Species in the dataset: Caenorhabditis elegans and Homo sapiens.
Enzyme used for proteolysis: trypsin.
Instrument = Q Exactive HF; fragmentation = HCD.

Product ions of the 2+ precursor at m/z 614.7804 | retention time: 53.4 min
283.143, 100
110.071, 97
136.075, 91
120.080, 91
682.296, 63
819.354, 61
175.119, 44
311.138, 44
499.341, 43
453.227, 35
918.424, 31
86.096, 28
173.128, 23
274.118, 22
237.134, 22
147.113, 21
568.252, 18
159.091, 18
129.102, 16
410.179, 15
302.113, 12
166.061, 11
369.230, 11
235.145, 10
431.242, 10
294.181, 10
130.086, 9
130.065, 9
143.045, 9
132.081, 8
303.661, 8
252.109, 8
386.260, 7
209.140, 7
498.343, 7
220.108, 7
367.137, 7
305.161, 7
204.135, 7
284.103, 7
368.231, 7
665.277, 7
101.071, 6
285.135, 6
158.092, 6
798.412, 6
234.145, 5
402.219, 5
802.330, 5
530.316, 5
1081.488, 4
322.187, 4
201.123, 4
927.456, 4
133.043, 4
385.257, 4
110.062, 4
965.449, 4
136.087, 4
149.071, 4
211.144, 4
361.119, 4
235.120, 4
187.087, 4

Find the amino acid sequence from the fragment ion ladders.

The precursor ion at m/z 614.7804 carries charge 2+, so its neutral mass is 1227.546 Da.

We read the y series from the C-terminus, starting from water plus a proton (19.018):
y1 175.119: +156.101 = R
y2 322.187: +147.068 = F
y3 453.227: +131.040 = M
y4 568.252: +115.025 = D
y5 682.296: +114.044 = N
y6 819.354: +137.058 = H
y7 918.424: +99.070 = V
y8 1081.488: +163.064 = Y
Delta mass, final y ion to intact peptide (MH+): 147.07 = F

The peptide comes out as FYVHNDMFR, calculated mass 1227.550 Da.

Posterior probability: 99%
Assigned peaks:
283.143 a2+
110.071 H immonium
136.075 Y immonium
120.080 F immonium
682.296 y5+
819.354 y6+
175.119 y1+
311.138 b2+
453.227 y3+
918.424 y7+
237.134 int(VH)
568.252 y4+
410.179 y6++
252.109 int(HN)
209.140 int(VH-CO)
367.137 int(HND)
305.161 y2-NH3+
158.092 y1-NH3+
802.330 y6-NH3+
1081.488 y8+
322.187 y2+
361.119 int(NDM)